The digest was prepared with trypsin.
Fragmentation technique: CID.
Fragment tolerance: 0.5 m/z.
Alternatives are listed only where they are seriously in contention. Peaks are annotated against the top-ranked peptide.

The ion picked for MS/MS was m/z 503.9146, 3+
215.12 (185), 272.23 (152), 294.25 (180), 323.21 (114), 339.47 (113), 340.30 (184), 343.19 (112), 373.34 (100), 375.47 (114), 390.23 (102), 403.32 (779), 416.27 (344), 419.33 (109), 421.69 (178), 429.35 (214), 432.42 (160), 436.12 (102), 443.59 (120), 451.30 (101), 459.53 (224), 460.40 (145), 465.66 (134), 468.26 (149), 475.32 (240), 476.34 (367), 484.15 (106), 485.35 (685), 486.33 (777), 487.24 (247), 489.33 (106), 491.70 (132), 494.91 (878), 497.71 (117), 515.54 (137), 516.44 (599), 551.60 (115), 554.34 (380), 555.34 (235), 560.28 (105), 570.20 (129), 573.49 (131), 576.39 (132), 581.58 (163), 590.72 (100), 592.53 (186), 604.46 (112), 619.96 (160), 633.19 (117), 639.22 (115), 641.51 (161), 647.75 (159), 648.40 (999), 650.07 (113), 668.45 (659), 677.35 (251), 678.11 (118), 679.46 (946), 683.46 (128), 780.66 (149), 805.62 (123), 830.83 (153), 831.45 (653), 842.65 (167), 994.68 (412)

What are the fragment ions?
272.23 -> y2+, 403.32 -> y3+, 516.44 -> y4+, 679.46 -> y5+, 340.30 -> y5++, 842.65 -> y6+, 648.40 -> y10++, 215.12 -> b2+, 668.45 -> b6+, 831.45 -> b7+, 416.27 -> b7++, 994.68 -> b8+, 554.34 -> b9++, 619.96 -> b10++, 294.25 -> b3-H2O+

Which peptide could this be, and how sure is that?
VDPDQLYYLMSR(+10.01)
Chance of being right: 99%

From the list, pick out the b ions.
b2, b6, b7, b8, b9 and b10.

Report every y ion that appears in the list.
y2, y3, y4, y5, y6 and y10.

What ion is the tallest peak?
What appears at m/z 648.40 is y10++, namely the last 10 residues (PDQLYYLMSR), charge 2+.